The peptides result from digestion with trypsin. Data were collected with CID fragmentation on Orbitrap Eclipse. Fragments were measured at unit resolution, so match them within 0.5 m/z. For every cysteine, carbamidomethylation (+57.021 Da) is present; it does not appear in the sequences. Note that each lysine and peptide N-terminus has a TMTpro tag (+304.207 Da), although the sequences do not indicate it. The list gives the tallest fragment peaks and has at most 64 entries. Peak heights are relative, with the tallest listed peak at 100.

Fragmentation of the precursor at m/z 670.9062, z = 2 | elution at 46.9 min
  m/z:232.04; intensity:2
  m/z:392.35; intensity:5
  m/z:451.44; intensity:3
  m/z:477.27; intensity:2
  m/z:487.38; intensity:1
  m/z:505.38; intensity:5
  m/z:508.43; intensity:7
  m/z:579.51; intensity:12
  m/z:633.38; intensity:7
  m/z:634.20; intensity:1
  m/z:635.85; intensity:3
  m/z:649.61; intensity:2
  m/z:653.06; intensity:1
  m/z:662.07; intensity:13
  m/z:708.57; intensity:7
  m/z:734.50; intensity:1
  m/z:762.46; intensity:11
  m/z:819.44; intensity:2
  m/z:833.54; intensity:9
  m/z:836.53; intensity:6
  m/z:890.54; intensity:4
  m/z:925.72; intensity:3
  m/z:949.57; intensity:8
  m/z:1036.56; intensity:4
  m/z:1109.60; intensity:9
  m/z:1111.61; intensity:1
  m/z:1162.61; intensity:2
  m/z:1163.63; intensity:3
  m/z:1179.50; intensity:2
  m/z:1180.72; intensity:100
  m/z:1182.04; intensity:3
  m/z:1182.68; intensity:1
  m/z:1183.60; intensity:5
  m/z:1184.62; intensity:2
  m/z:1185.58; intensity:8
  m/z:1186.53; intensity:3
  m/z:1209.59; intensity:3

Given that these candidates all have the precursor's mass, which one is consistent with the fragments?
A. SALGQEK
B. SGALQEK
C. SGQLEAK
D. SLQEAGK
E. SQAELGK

SLQEAGK, labeled D. Matched b and y ions: 6 for A, 6 for B, 5 for C, 12 for D and 6 for E.

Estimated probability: 99%
Peak identities:
  662.07 prec-18^2
  579.51 y3
  762.46 b4
  833.54 b5
  949.57 y6
  633.38 b3
  708.57 y4
  508.43 y2
  836.53 y5
  392.35 b1
  505.38 b2
  890.54 b6
  451.44 y1
  819.44 y5-17
  487.38 b2-18
  634.20 b3+i